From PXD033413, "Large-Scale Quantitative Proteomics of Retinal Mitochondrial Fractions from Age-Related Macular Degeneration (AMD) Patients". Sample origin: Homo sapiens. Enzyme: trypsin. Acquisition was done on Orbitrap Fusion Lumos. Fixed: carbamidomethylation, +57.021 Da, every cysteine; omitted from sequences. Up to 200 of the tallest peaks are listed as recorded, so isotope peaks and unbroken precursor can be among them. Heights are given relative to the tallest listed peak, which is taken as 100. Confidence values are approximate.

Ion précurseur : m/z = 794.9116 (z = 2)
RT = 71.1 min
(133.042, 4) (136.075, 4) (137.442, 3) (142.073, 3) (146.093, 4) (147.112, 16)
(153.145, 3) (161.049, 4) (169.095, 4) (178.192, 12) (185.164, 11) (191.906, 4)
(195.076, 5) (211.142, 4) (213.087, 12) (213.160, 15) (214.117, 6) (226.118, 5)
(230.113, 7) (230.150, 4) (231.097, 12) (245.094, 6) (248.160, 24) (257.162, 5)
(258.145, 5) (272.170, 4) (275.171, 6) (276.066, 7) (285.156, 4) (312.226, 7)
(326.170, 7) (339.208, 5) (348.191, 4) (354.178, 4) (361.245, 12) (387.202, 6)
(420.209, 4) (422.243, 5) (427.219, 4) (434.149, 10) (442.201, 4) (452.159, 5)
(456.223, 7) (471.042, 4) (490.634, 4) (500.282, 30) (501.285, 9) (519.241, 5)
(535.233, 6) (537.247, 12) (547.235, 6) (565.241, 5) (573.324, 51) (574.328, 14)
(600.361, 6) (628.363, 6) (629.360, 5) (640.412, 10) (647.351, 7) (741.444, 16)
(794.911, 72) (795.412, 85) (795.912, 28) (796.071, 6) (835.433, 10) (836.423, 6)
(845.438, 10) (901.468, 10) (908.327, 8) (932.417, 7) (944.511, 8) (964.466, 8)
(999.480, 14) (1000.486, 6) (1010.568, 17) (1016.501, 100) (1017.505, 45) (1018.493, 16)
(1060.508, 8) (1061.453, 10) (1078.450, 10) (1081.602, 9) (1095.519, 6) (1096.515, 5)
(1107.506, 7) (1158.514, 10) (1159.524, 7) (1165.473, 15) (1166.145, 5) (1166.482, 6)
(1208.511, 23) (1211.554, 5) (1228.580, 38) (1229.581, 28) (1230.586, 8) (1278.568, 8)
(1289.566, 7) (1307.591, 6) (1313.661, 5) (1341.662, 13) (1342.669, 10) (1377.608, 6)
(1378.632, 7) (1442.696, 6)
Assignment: RIMNLICDPDLTK (very high, 99%)
Modified residues: only the fixed ones; Elemental formula: C67H117N19O21S2; Precursor mass error: -1.7 ppm; Protein match: Retinol dehydrogenase 5 (RDH5, Q92781); Organism: Homo sapiens; Measured neutral mass: 1587.809 Da; Peptide ends: one end was not made by the enzyme
Assigned peaks:
ion	m/z
b8	1016.501
precursor^2+i	795.412
precursor^2	794.911
y5	573.324
b8+i	1017.505
b10	1228.580
precursor^2+2i	795.912
b10+i	1229.581
y2	248.160
y1	147.112
b6	741.444
b8-NH3	999.480
y5+i	574.328
b11	1341.662
y3	361.245
b11+i	1342.669
b7	901.468
b10+2i	1230.586
int PDL	326.170
b5	628.363
b8-NH3+i	1000.486
a5	600.361
b10-NH3	1211.554
a11	1313.661
b5+i	629.360
int PDLT	427.219
y2-H2O	230.150
C(cam) immonium	133.042